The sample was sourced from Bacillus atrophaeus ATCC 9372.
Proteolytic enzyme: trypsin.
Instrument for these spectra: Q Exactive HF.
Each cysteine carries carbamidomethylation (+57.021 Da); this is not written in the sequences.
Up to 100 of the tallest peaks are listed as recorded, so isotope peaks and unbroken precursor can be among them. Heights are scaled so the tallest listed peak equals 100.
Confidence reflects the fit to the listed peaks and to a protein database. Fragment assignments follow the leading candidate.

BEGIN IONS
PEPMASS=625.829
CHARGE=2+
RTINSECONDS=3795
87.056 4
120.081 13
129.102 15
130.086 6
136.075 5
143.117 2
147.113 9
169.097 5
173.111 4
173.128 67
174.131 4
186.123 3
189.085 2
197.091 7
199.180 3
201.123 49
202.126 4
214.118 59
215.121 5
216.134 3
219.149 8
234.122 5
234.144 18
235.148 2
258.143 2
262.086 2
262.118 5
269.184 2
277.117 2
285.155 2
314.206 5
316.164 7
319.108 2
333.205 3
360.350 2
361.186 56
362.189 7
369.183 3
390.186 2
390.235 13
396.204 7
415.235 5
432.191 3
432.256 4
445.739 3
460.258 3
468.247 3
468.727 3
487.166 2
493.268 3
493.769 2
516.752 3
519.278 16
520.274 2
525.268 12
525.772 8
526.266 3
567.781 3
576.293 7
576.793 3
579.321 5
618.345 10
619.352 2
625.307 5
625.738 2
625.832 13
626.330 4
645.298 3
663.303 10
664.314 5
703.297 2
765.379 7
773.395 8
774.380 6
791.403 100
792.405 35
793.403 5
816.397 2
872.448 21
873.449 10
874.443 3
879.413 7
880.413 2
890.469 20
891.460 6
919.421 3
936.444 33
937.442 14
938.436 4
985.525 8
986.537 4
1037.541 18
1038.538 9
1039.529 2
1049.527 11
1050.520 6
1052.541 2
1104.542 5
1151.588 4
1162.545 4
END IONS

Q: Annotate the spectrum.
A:
y6: 791.403
b2: 214.118
b3: 361.186
y6+i: 792.405
y7-H2O: 872.448
y7: 890.469
y8: 1037.541
y8²⁺: 519.278
y1-H2O: 129.102
F immonium: 120.081
parent²⁺: 625.832
y7-H2O+i: 873.449
y8+i: 1038.538
y1: 147.113
y6-H2O: 773.395
y6²⁺: 396.204
b3+i: 362.189
b2-NH3: 197.091
y9²⁺: 576.293
y1-NH3: 130.086
y6-NH3: 774.380
y6+2i: 793.403
y4: 579.321
int NF: 262.118
b9: 1104.542
int NF-CO: 234.122
b2+i: 215.121
y9: 1151.588
a4: 432.256
parent²⁺+i: 626.330
N immonium: 87.056
y7²⁺: 445.739
a2: 186.123
int PDRFE: 645.298
y9-NH3²⁺: 567.781
b4: 460.258
y9²⁺+i: 576.793
int FE: 277.117
y2-H2O: 258.143

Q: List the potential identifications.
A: VNFVPDRFEK
Estimated probability: 99%
Looks chimeric with: SLLGNM(ox)VEGVSK (2+), giving b2 201.123, y2 234.144, b3 314.206, y4 390.235, y6 618.345, y7 765.379, y9 936.444, y10 1049.527